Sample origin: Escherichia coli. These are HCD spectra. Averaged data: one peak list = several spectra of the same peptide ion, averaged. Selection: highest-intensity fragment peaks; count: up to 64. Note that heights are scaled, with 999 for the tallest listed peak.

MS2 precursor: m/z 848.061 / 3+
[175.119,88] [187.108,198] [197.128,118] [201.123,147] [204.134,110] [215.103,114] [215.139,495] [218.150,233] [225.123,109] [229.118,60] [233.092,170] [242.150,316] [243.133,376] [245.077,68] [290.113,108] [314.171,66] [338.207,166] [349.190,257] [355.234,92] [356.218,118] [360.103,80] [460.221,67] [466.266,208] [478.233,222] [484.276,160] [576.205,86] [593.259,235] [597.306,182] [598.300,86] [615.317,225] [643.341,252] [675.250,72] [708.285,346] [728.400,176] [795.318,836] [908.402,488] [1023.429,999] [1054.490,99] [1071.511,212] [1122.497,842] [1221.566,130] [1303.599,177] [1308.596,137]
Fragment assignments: 218.150 is y2, 349.190 is y3, 478.233 is y4, 593.259 is y5, 708.285 is y6, 795.318 is y7, 908.402 is y8, 1023.429 is y9, 1122.497 is y10, 1221.566 is y11, 1308.596 is y12, 243.133 is b2, 356.218 is b3, 484.276 is b4, 615.317 is b5, 728.400 is b6, 1071.511 is b10, 201.123 is y2-NH3, 460.221 is y4-H2O, 225.123 is b2-H2O, 338.207 is b3-H2O, 466.266 is b4-H2O, 597.306 is b5-H2O, 1054.490 is b10-NH3, 1303.599 is b12-H2O, 215.139 is a2, 187.108 is int. SV, 215.103 is int. VD, 229.118 is int. DL, 242.150 is int. LQ, 245.077 is int. DE, 314.171 is int. VVD, 355.234 is int. ILQ, 360.103 is int. DDE, 598.300 is b5-H2O iso1
Possible sequences:
#1 EILQMLNDGGYSVVDLSDDEMAK (firm, 99%)
PTMs: none
Chemical formula: C107H172N26O41S2
Calculated mass: 2541.1615 Da
Intensity explained: 90%
Cleavages seen: 17 of 22
From protein: L-threonine dehydratase biosynthetic IlvA (ilvA, P04968)
Location: 394-416
Order not shown by the fragments: E1-I2, N7-G10, A22-K23